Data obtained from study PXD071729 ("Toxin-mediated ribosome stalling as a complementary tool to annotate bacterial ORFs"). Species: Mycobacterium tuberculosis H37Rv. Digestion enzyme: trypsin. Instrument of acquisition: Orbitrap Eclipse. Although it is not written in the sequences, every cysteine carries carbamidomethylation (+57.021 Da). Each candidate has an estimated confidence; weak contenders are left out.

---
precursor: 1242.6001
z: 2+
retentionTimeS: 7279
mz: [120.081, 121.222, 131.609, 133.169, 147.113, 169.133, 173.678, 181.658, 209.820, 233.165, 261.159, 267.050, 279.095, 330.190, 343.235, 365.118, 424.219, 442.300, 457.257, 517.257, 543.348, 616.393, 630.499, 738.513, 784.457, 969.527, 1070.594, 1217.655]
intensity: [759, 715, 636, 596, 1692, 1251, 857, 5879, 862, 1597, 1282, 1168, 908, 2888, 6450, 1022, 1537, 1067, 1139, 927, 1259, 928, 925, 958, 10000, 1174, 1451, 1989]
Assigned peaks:
147.113: y1 +K
343.235: y3 +PV
442.300: y4 +V
543.348: y5 +T
784.457: y8 +PGS
969.527: y10 +GQ
1070.594: y11 +T
1217.655: y12 +F
261.159: b2 +FL
233.165: a2
120.081: imm. F
Shortlist: {"FLSQNMM[Oxidation]AAEQFTGQPGSTVPVK": "50%", "FLSQNM[Oxidation]MAAEQFTGQPGSTVPVK": "40%"}
From protein: ATP synthase subunit beta (atpD, P9WPU5); Protein positions: 422-444; Organism: Mycobacterium tuberculosis; Observed mass: 2483.186 Da